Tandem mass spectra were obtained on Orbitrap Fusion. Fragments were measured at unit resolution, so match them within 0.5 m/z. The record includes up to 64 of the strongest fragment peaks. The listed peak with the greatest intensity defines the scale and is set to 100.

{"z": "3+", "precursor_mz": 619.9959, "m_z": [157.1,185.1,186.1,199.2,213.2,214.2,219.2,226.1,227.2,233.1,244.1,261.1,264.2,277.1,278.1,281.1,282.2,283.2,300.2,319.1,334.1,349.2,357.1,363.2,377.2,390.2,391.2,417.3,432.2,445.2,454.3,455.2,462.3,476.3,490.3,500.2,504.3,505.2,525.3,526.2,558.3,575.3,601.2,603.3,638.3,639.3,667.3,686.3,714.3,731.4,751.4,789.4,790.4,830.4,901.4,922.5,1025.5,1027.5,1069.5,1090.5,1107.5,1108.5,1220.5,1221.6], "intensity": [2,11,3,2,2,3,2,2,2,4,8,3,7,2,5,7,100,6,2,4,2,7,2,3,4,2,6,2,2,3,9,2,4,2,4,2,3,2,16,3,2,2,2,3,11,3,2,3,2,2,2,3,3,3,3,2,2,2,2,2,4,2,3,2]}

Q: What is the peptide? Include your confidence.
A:
- VGGYILGEFGNLIAGDPR[Label:13C(6)15N(4)] [secure]

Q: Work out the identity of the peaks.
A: 157.1 (b(2)) | 185.1 (y(1)) | 199.2 (y(3)^2+) | 214.2 (b(3)) | 264.2 (y(2)-H2O) | 282.2 (y(2)) | 349.2 (a(4)) | 377.2 (b(4)) | 454.3 (y(4)) | 455.2 (y(4) isotope) | 490.3 (b(5)) | 525.3 (y(5)) | 575.3 (a(6)) | 603.3 (b(6)) | 638.3 (y(6)) | 639.3 (y(6) isotope) | 731.4 (b(15)^2+) | 751.4 (y(7)) | 789.4 (b(8)) | 922.5 (y(9)) | 1069.5 (y(10)) | 1107.5 (b(11)) | 1108.5 (b(11) isotope) | 1220.5 (b(12)) | 1221.6 (b(12) isotope)

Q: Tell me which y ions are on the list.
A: y1, y2, y3, y4, y5, y6, y7, y9 and y10.

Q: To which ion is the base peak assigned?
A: At m/z 282.2 the ion is y(2), which denotes the last 2 residues (PR), charge 1+.

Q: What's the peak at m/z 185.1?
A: m/z 185.1 is labelled y(1), which refers to the last residue (R), charge 1+.